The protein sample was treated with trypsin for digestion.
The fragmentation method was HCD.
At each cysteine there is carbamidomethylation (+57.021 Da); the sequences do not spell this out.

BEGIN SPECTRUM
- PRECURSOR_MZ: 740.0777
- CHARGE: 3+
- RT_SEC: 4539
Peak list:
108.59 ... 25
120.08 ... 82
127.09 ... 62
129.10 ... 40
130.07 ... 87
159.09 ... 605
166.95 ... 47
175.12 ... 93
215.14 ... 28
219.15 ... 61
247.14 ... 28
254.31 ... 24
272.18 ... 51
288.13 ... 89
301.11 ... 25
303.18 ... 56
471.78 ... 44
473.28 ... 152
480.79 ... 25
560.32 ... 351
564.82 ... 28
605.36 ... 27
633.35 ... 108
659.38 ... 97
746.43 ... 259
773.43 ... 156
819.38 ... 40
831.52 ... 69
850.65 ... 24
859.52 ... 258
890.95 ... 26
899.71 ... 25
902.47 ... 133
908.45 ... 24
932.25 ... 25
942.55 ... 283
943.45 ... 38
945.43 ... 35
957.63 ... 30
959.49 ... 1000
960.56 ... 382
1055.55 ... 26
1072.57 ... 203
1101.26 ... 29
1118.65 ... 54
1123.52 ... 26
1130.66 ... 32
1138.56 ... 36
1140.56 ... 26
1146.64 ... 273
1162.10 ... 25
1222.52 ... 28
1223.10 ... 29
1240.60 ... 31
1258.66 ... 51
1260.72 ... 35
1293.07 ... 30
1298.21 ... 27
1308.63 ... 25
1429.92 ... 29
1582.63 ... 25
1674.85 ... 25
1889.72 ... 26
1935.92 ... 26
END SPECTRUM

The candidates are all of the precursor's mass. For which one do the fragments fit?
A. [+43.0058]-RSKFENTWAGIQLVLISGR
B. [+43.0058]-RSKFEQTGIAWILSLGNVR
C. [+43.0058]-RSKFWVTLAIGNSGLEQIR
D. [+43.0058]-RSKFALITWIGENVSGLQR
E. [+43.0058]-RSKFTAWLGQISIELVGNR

Which one? D, [+43.0058]-RSKFALITWIGENVSGLQR. Matched ions (b and y): 1 for A, 2 for B, 1 for C, 16 for D and 2 for E.

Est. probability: 95%
Marked peaks: 120.08 is imm F; 159.09 is imm W; 175.12 is y1; 215.14 is int. IT; 288.13 is int. TW; 301.11 is int. GEN; 303.18 is y2; 471.78 is b8-H2O(2+); 473.28 is y4; 480.79 is b8(2+); 560.32 is y5; 564.82 is b9-H2O(2+); 633.35 is b5; 659.38 is y6; 746.43 is b6; 773.43 is y7; 831.52 is a7; 859.52 is b7; 902.47 is y8; 942.55 is b8-H2O; 959.49 is y9; 960.56 is b8; 1055.55 is y10-NH3; 1072.57 is y10; 1118.65 is a9; 1146.64 is b9; 1258.66 is y11